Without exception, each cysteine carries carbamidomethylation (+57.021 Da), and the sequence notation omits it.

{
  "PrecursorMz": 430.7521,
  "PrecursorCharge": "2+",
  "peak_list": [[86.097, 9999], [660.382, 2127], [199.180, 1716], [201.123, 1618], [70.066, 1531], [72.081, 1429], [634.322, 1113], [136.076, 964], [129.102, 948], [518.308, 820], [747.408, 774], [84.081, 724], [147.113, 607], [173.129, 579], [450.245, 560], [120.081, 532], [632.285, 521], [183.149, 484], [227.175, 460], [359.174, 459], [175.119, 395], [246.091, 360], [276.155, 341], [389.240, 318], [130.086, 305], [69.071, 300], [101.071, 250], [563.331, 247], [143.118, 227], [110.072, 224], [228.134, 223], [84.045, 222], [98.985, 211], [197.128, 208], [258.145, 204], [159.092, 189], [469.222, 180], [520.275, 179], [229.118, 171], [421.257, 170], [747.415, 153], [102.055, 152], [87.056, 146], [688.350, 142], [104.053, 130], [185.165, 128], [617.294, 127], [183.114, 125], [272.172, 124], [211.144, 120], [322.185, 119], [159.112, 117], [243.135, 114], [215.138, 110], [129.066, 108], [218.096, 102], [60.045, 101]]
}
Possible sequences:
  ISPIQFR - 0.95
Molecular formula: C40H65N11O10
Mass error: -2.3 ppm
Bond coverage: 6 of 6
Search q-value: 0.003
From protein: Coatomer subunit alpha (NEMVEDRAFT_v1g187173, A7S9A4)
Residues: 1218-1224
Observed mass: 859.490 Da
Stretches of unproven order: none
Peak annotations: 175.12 [y1]; 322.19 [y2]; 450.25 [y3]; 563.33 [y4]; 660.38 [y5]; 747.42 [y6]; 201.12 [b2]; 183.11 [b2-H2O]; 173.13 [a2]; 183.15 [internal PI-CO]; 211.14 [internal PI]; 60.05 [immonium S]; 70.07 [immonium P]; 84.05 [immonium Q-NH3]; 86.10 [immonium L/I]; 101.07 [immonium Q]; 120.08 [immonium F]

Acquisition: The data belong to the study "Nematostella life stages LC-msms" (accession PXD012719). The sample originates from Nematostella vectensis. The enzyme used for digestion was trypsin. Instrument of acquisition: Q Exactive. Note that fragments of known charge are reported as if singly charged.